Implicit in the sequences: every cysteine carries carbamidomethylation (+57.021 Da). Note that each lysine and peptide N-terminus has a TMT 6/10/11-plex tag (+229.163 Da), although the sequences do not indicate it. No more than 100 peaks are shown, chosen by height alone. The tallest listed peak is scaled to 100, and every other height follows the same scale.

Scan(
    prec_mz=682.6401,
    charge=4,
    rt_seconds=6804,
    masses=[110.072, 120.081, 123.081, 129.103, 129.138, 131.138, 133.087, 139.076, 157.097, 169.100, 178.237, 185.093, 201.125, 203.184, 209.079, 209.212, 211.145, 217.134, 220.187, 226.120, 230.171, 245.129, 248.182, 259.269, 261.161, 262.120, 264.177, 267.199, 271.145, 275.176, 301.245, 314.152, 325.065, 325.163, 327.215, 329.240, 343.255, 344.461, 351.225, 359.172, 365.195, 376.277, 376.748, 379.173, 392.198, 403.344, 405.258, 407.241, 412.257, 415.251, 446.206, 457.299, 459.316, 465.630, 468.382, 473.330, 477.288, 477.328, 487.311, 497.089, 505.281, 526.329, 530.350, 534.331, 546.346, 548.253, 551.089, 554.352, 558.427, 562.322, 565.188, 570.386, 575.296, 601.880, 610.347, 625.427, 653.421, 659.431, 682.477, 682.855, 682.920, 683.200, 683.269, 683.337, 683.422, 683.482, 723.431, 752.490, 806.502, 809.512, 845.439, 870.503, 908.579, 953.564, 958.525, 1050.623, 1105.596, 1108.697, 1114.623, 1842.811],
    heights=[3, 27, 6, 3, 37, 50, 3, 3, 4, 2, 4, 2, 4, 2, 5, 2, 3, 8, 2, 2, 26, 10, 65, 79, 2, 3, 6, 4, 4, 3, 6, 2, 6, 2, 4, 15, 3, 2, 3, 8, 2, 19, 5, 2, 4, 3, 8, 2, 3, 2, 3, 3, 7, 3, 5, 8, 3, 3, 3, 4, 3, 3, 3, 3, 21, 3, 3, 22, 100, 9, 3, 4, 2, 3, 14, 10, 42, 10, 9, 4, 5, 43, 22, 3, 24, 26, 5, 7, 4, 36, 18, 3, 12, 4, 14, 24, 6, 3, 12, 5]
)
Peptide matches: {"VPAGVVGVISPFNFPFFLSM[Oxidation]K": "99%"}
Modified residues: oxidation on M20 | Calculated monoisotopic mass: 2726.5275 Da | Precursor mass error: +1.4 ppm | Matched intensity: 43% | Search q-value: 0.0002 | From protein: Benzaldehyde dehydrogenase YfmT (yfmT, O06478) | Organism: Bacillus subtilis | Observed mass: 2726.531 Da | Order taken from the database: P2-G4, I9-S10, P11-F14, P15-F16, S19-M20
Interpreted peaks: [(120.081, "F immonium"), (129.138, "reporter ion"), (131.138, "reporter ion"), (226.120, "internal-PAG"), (230.171, "cleaved tag"), (301.245, "a1"), (329.240, "b1"), (359.172, "internal-PFN"), (376.277, "y1"), (392.198, "internal-FPF"), (446.206, "internal-SPFN"), (459.316, "y2-CH4SO"), (505.281, "internal-PFFL"), (546.346, "y3-CH4SO"), (554.352, "b4"), (610.347, "y3"), (625.427, "a5"), (653.421, "b5"), (659.431, "y4-CH4SO"), (723.431, "y4"), (752.490, "b6"), (806.502, "y5-CH4SO"), (809.512, "b7"), (845.439, "y12-NH3++"), (870.503, "y5"), (908.579, "b8"), (953.564, "y6-CH4SO"), (1050.623, "y7-CH4SO"), (1108.697, "b10"), (1114.623, "y7")]

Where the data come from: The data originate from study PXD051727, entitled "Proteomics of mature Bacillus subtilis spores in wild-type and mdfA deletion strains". Taxon: Bacillus subtilis PY79. Sample details: strain: PY79; material: mature spores; extract: high pH reversed-phase peptide fraction; fraction: 8. The peptides come from proteins digested with trypsin. Note that the instrument was Orbitrap Fusion.